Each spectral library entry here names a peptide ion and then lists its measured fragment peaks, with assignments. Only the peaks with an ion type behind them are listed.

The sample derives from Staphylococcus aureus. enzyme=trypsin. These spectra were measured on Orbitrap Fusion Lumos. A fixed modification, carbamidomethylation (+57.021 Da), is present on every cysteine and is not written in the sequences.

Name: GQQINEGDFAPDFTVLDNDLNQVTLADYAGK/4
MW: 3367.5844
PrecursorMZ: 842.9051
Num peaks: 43
120.080 185 immonium F
136.075 50 immonium Y
147.113 39 y1
169.060 39 b2-NH3
173.128 41 int. TV-CO
201.122 70 int. TV
204.133 92 y2
213.086 136 int. PD
226.081 40 int. NE-H2O
228.133 64 int. IN
229.118 62 int. LD
230.077 59 int. DN
242.149 90 int. QI
243.108 73 int. NQ
244.092 41 int. NE
275.171 96 y3
297.119 42 b3-NH3
300.155 48 int. LAD
314.145 182 b3
343.161 57 int. LDN
360.155 89 int. PDF
427.229 111 b4
438.235 191 y4
458.186 92 int. LDND
461.203 75 int. PDFT
524.247 64 b5-NH3
553.263 242 y5
560.274 75 int. PDFTV
624.299 366 y6
653.295 59 b6-NH3
670.319 85 b6
673.355 84 int. PDFTVL
737.383 267 y7
838.432 999 y8
937.500 419 y9
989.433 110 b9
1042.458 46 b10-H2O
1043.452 153 b10-NH3
1048.537 51 y10-NH3
1060.472 212 b10
1065.563 110 y10
1179.601 326 y11
1292.674 47 y12
Certainty: secure, 99%

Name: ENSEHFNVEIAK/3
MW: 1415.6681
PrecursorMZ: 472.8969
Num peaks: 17
110.072 215 immonium H
120.081 326 immonium F
129.103 563 y1-H2O
130.087 389 y1-NH3
147.113 693 y1
200.140 143 y2-H2O
218.151 999 y2
226.084 362 b2-H2O
331.236 596 y3
354.144 224 int. SEH
442.269 418 y4-H2O
460.279 738 y4
479.266 815 y8++
559.349 384 y5
673.385 305 y6
820.462 662 y7
840.331 350 b7-H2O
Certainty: secure, 99%

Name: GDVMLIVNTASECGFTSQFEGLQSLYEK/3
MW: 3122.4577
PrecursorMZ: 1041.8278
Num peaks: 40
120.080 162 immonium F
129.102 81 y1-H2O
130.086 68 y1-NH3
136.076 90 immonium Y
143.117 35 int. GL-CO
147.112 97 y1
171.113 52 int. GL
173.127 31 int. SL-CO
185.165 50 int. IV-CO
199.181 54 int. LI-CO
201.123 58 int. SL
213.159 57 int. IV
216.097 143 int. NT
227.175 44 int. LI
231.116 91 int. VM
242.149 48 int. LQ
244.128 51 a3
258.144 112 y2-H2O
272.124 339 b3
276.157 85 y2
290.081 41 int. EC
403.165 215 b4
439.218 386 y3
457.283 96 int. VMLI
488.254 115 a5
516.249 487 b5
552.305 146 y4
601.335 139 a6
629.333 238 b6
639.332 352 y5
749.380 79 y6-H2O
750.368 147 y6-NH3
767.391 298 y6
920.473 68 y8-NH3
937.498 816 y8
1066.542 468 y9
1213.610 999 y10
1428.696 539 y12
1512.727 103 y13-NH3
1529.747 470 y13
Certainty: secure, 99%

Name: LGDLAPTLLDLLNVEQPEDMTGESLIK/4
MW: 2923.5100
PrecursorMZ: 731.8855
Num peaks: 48
130.087 15 y1-NH3
147.113 35 y1
181.098 24 int. PT-H2O
185.128 21 int. LA
199.108 40 int. PT
199.181 34 int. LL-CO
201.124 49 int. SL
214.119 69 int. NV
227.103 58 int. PE
227.175 31 int. LL
228.133 39 int. LN
229.118 65 int. DL
240.098 34 int. EQ-H2O
258.110 27 int. EQ
260.198 32 y2
286.141 135 b3
327.204 25 int. LNV
342.131 126 int. PED
342.204 47 int. LLD
343.163 52 int. NVE
357.179 107 int. VEQ
371.230 88 a4
373.285 22 y3
399.224 35 b4
442.270 47 a5
456.248 43 int. DLLN
460.315 55 y4
470.263 110 b5
540.306 229 int. PTLLD
589.360 33 y5
601.297 54 y11-H2O++
646.380 189 y6
650.355 68 b7-H2O
653.391 52 int. PTLLDL
668.367 67 b7
747.430 241 y7
763.443 80 b8-H2O
781.452 123 b8
878.471 176 y8
894.528 40 b9
991.551 46 b10-H2O
993.497 310 y9
1009.557 233 b10
1201.583 141 y11-H2O
1219.597 999 y11
1330.628 81 y12-NH3
1347.643 35 y12
1476.693 89 y13
Certainty: secure, 99%

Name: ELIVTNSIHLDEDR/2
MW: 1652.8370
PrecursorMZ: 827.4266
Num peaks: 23
175.118 67 y1
215.138 159 a2
225.123 18 b2-H2O
243.133 427 b2
290.145 45 y2
338.205 48 b3-H2O
356.217 131 b3
419.187 90 y3
534.212 77 y4
549.767 42 y9++
647.298 86 y5
706.355 30 y12++
784.356 252 y6
818.909 25 parent-NH3++
897.441 100 y7
984.474 169 y8
1098.514 309 y9
1181.550 48 y10-H2O
1182.540 84 y10-NH3
1199.565 999 y10
1281.605 122 y11-NH3
1298.636 665 y11
1411.718 110 y12
Certainty: secure, 99%